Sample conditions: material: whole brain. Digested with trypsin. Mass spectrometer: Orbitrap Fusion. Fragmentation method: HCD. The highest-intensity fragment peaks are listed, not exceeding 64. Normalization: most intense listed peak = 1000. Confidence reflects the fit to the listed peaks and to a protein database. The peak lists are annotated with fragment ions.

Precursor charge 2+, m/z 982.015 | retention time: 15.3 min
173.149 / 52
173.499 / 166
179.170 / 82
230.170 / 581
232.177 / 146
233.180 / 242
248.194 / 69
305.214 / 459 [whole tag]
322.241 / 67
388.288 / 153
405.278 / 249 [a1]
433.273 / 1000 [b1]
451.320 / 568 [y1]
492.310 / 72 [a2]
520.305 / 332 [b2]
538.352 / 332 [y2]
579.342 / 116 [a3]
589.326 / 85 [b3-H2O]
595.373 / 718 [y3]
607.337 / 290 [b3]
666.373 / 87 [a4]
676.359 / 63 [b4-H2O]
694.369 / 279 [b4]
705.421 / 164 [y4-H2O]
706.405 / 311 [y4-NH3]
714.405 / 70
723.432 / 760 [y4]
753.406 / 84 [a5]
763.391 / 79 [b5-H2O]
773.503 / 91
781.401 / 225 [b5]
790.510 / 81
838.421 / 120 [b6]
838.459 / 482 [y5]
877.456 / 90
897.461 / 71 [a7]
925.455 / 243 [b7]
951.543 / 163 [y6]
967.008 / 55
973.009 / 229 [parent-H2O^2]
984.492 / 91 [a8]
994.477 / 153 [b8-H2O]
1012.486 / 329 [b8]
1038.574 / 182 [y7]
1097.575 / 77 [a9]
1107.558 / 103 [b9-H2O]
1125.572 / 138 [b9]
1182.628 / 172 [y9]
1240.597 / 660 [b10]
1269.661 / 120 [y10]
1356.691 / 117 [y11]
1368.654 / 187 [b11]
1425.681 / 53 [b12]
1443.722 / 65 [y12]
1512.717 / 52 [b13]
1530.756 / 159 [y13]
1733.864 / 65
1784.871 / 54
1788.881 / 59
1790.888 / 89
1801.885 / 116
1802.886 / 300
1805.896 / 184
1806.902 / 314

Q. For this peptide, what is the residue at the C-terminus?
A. Lysine, i.e. K.

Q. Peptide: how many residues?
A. 14 residues long.

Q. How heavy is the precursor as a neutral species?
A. Neutral mass: 1962.015 Da; formula: (m/z − 1.00728) × 2.

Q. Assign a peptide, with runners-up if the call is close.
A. (+304.21)-QSSSSGSSIDQGSK(+304.21) [almost certain, 99%]

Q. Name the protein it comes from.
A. Spartin (Spart, E9PT90), residues 379 to 392.

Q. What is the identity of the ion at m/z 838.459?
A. The signal at m/z 838.459 corresponds to y5, namely the last 5 residues (DQGSK), charge 1+.

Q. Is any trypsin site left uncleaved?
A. There are none.

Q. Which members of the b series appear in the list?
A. b1, b2, b3, b4, b5, b6, b7, b8, b9, b10, b11, b12 and b13.